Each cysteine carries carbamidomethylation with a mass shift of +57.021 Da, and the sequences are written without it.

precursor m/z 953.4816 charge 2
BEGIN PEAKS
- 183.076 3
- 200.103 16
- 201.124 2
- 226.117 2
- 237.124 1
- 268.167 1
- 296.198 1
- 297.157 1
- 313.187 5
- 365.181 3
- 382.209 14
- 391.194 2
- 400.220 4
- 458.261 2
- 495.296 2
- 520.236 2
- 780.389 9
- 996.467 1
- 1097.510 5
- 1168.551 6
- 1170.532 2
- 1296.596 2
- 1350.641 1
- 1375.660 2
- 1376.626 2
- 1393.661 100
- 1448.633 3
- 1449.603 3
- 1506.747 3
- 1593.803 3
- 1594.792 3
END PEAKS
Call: AQISIPQATTDFIESER
Probability: 99%
Chemical formula: C82H132N22O30; Calculated monoisotopic mass: 1904.9480 Da; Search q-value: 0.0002; Source protein: Nesprin-1-like isoform X1 (LOC113497210, A0A7E5VVT2); Position in protein: 13918-13934; Species: Trichoplusia ni; Precursor neutral mass: 1904.949 Da; Order not fixed by the main ion series: A1-Q2, T10-D11, F12-I13, S15-R17
Peak annotations: b2-17 (183.076) | b2 (200.103) | internal-IS (201.124) | internal-PQ (226.117) | internal-PQA (297.157) | b3 (313.187) | b4-18 (382.209) | y3 (391.194) | b4 (400.220) | b5-18 (495.296) | y4 (520.236) | y6 (780.389) | y8 (996.467) | y9 (1097.510) | y10 (1168.551) | y11 (1296.596) | y12-18 (1375.660) | y12-17 (1376.626) | y12 (1393.661) | y13 (1506.747)

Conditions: Species in the dataset: Spodoptera frugiperda and Trichoplusia ni. Sample details: strain: High Five; material: cells; extract: tryptic peptides, high pH reversed-phase prefractionated; method: MaxQuant Andromeda peak list, HCD FTMS. The peptides result from digestion with trypsin. Processing: isotope clusters collapsed and converted to charge 1; other peaks left as measured.